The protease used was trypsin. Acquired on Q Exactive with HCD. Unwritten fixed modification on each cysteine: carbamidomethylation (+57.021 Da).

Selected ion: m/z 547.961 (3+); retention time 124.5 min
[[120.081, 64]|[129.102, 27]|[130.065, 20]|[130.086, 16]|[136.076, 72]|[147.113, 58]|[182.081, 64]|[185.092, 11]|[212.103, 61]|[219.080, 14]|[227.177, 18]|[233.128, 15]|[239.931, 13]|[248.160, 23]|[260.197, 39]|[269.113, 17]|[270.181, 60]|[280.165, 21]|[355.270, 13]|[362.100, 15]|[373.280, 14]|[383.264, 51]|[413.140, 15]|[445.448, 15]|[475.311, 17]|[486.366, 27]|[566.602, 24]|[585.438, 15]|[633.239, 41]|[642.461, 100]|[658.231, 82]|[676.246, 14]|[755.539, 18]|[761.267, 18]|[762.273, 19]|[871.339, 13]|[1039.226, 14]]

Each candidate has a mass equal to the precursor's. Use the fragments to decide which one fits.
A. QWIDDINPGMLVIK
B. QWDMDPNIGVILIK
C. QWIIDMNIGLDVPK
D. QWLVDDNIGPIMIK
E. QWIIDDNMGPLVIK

QWDMDPNIGVILIK (B). How many b and y ions does each candidate match? 2 for A, 8 for B, 1 for C, 2 for D and 2 for E.

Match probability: 0.99
Identified fragments: 642.461 y6 | 658.231 b5-H2O | 270.181 int. IGV | 147.113 y1 | 383.264 int. IGVI | 260.197 y2 | 486.366 y4 | 129.102 y1-H2O | 755.539 y7 | 475.311 y9-NH3++ | 130.086 y1-NH3 | 585.438 y5 | 362.100 int. DMD | 676.246 b5 | 373.280 y3 | 355.270 y3-H2O